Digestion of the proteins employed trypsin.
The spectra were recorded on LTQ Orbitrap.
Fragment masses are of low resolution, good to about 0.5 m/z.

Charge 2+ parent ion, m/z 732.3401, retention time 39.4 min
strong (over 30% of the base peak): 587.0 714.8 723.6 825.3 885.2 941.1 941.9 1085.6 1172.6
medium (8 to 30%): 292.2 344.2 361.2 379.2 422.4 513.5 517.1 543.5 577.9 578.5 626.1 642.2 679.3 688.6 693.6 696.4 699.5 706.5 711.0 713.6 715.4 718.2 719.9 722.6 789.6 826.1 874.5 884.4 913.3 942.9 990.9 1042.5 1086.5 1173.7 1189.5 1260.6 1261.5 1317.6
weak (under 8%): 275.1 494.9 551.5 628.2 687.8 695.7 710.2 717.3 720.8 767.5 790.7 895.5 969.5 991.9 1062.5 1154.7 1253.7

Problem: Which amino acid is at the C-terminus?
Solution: K, lysine.

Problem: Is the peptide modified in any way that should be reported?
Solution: None to report.

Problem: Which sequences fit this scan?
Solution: YQSPNHWEFAGK
P(correct): 0.99
Next best: -

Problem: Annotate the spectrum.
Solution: 292.2 b2, 361.2 b3-18, 379.2 b3, 422.4 y4, 494.9 y8^2, 543.5 y9^2, 551.5 y5, 587.0 y10^2, 710.2 b6-17, 723.6 p-18^2, 874.5 y7, 895.5 b7-18, 913.3 b7, 1042.5 b8, 1085.6 y9, 1086.5 y9 isotope, 1154.7 y10-18, 1172.6 y10, 1173.7 y10 isotope, 1189.5 b9, 1260.6 b10, 1261.5 b10 isotope, 1317.6 b11

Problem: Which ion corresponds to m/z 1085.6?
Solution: The m/z 1085.6 peak is y9, meaning the last 9 residues (PNHWEFAGK), charge 1+.

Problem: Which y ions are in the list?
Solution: y4, y5, y7, y8, y9 and y10.